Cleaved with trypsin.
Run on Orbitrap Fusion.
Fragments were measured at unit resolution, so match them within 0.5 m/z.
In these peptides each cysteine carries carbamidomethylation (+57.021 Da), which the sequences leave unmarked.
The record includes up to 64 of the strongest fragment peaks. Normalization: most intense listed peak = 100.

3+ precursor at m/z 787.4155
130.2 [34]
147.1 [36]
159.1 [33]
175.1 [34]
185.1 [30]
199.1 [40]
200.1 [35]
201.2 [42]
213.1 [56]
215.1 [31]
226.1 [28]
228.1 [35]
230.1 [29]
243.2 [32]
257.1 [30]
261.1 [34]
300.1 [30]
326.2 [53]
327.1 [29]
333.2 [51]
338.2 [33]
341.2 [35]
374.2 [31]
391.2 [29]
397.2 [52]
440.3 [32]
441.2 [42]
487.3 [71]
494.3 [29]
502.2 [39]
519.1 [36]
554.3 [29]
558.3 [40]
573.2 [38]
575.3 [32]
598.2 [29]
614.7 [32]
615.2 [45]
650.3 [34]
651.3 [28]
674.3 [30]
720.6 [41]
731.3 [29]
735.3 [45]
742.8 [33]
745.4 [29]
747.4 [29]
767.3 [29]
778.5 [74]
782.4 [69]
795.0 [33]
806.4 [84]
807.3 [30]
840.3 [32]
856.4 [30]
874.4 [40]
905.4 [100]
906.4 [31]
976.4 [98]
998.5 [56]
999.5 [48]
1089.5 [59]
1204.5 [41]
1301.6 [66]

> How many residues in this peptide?
Residues: 21.

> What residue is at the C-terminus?
K (lysine).

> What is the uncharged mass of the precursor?
2359.225 Da, from (m/z − 1.00728) × 3.

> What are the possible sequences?
TPIELLDTDAGTQQVYQLLNK
Match probability: 0.99

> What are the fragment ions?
{"147.1": "y1", "199.1": "b2", "243.2": "y2-H2O", "261.1": "y2", "374.2": "y3", "441.2": "b4", "487.3": "y4", "554.3": "b5", "598.2": "y5-NH3", "614.7": "b12^2+", "615.2": "y5", "742.8": "b14^2+", "778.5": "y6", "782.4": "b7", "998.5": "b9"}

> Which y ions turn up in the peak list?
y1, y2, y3, y4, y5 and y6.

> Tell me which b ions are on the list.
b2, b4, b5, b7, b9, b12 and b14.

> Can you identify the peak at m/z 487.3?
The peak at m/z 487.3 belongs to y4, i.e. the last 4 residues (LLNK), charge 1+.